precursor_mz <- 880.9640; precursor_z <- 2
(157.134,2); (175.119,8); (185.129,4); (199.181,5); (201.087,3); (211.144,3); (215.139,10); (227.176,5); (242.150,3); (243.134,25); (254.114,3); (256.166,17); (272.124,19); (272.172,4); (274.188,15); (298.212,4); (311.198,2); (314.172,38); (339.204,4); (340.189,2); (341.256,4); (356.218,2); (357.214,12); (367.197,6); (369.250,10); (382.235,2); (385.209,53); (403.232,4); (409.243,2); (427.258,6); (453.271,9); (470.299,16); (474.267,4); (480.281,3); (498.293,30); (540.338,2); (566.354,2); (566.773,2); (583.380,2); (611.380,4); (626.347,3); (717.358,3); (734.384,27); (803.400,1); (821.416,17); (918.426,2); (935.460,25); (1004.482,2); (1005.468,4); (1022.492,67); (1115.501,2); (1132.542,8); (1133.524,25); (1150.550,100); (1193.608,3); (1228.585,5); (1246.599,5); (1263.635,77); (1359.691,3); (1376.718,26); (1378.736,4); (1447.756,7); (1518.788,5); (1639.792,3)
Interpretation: IEAALIQSNSPYAEVR
Confidence: firm, 99%
Chemical formula: C77H125N21O26
Precursor error: +1.7 ppm
Share of listed intensity explained: 92%
Bonds covered: 13 of 15
Protein: OPT oligopeptide transporter (SMACR_03063, A0A8S8ZU29)
Protein positions: 127-142
Organism: Sordaria macrospora
Observed mass: 1759.913 Da
Annotated peaks:
internal AL-28: 157.134
y1: 175.119
internal AL: 185.129
internal LI-28: 199.181
internal EA: 201.087
a2: 215.139
internal LI: 227.176
internal IQ: 242.150
b2: 243.134
internal EAA-18: 254.114
internal AAL: 256.166
internal EAA: 272.124
y2: 274.188
internal ALI: 298.212
b3: 314.172
a4: 357.214
b4-18: 367.197
internal AALI: 369.250
b4: 385.209
y3: 403.232
a5: 470.299
y4: 474.267
b5-18: 480.281
b5: 498.293
y10-18^2+: 566.773
a6: 583.380
b6: 611.380
y6-17: 717.358
y6: 734.384
y7-18: 803.400
y7: 821.416
y8-17: 918.426
y8: 935.460
y9-18: 1004.482
y9-17: 1005.468
y9: 1022.492
y10-18: 1132.542
y10-17: 1133.524
y10: 1150.550
y11-17: 1246.599
y11: 1263.635
y12-17: 1359.691
y12: 1376.718
y13: 1447.756
y14: 1518.788

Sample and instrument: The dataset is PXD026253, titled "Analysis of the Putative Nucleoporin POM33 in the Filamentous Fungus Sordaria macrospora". Taxonomy: Sordaria macrospora. Experimental condition: material: mycelium; medium: biomalt maize medium (BMM), liquid; time: 3 days growth; extract: anti-TagRFP-T pulldown, in-gel tryptic digest. Proteins were proteolysed with trypsin. Run on Q Exactive HF. The peak lists were processed by MaxQuant, which moves fragments of known charge to their 1+ m/z.